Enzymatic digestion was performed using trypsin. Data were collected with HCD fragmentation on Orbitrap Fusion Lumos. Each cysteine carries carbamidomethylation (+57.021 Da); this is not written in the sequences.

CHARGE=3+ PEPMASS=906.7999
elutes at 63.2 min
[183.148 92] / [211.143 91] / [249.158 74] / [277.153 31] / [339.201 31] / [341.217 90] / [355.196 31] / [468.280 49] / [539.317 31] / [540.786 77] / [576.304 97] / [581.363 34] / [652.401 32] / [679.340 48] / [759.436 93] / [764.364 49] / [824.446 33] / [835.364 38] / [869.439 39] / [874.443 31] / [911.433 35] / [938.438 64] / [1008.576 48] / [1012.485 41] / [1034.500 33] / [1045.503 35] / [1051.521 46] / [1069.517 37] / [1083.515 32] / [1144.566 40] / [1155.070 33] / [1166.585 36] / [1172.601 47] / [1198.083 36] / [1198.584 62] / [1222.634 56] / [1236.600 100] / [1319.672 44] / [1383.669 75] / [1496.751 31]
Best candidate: IPISGIAGDQQAALFGQLCVKEGM(+15.99)AK
Confidence: 0.90
Modified residues: oxidation on M24; Formula: C118H196N32O37S2; Calculated monoisotopic mass: 2717.3881 Da; Precursor mass error: -3.7 ppm; Matched intensity: 55%; Cleavages seen: 12 of 25; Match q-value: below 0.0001
Fragment matches: 183.15 (a2) | 211.14 (b2) | 355.20 (internal PISG) | 468.28 (b5) | 539.32 (internal PISGIA) | 581.36 (b6) | 652.40 (b7) | 679.34 (y6) | 824.45 (b9) | 874.44 (y8-CH4SO) | 938.44 (y8) | 1034.50 (y9-NH3) | 1051.52 (y9) | 1069.52 (y20++) | 1172.60 (y11-CH4SO) | 1198.08 (y23++) | 1198.58 (y23++ 13C) | 1222.63 (b13) | 1236.60 (y11) | 1319.67 (y12-CH4SO) | 1383.67 (y12) | 1496.75 (y13)